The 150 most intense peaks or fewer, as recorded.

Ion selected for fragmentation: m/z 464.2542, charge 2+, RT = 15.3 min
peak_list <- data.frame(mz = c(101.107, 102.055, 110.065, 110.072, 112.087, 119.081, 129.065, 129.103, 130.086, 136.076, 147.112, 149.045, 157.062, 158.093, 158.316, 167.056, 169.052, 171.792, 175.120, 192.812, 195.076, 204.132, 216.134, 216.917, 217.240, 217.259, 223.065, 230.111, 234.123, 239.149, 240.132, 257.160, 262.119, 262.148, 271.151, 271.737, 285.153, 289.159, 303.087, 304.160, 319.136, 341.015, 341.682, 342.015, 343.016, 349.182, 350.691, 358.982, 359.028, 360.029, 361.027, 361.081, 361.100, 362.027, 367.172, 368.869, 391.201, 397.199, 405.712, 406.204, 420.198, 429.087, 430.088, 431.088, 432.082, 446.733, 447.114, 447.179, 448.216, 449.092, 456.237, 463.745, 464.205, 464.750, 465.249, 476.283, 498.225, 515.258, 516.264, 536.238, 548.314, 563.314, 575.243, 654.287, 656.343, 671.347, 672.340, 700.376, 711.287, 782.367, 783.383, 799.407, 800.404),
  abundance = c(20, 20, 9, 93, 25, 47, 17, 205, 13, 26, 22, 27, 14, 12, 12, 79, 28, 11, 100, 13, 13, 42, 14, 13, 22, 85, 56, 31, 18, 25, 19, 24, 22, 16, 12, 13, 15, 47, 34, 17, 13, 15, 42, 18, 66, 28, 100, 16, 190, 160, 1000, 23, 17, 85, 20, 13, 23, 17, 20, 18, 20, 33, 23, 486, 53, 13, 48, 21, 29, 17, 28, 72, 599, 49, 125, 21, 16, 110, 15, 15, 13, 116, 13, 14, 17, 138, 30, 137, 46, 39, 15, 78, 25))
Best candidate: KQGVPENR
How sure: 90%
PTMs: none | Chemical formula: C38H66N14O13 | Monoisotopic mass: 926.4934 Da | Mass error: +0.5 ppm | Bond coverage: 5 of 7 | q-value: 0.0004 | From protein: Plasma membrane calcium-transporting ATPase 4 (ATP2B4, P23634) | Position in protein: 303-310 | Order not fixed by the main ion series: G3-V4, P5-E6
Fragment assignments: a1 (101.107), imm(E) (102.055), imm(R-NH3) (112.087), y1-NH3 (158.093), y1 (175.120), b2-H2O (239.149), b2-NH3 (240.132), b2 (257.160), y2-H2O (271.151), y2 (289.159), y7-H2O²⁺ (391.201), y4-NH3 (498.225), y4 (515.258), y4 isotope (516.264), y6 (671.347), y7 (799.407), y7 isotope (800.404)

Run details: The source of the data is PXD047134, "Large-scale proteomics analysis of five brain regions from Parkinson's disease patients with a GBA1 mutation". The origin of the sample is Homo sapiens. Sample conditions: material: brain tissue; clinical group: idiopathic Parkinson's disease. Digestion protease: trypsin. The instrument was Q Exactive HF, and the fragmentation method was HCD.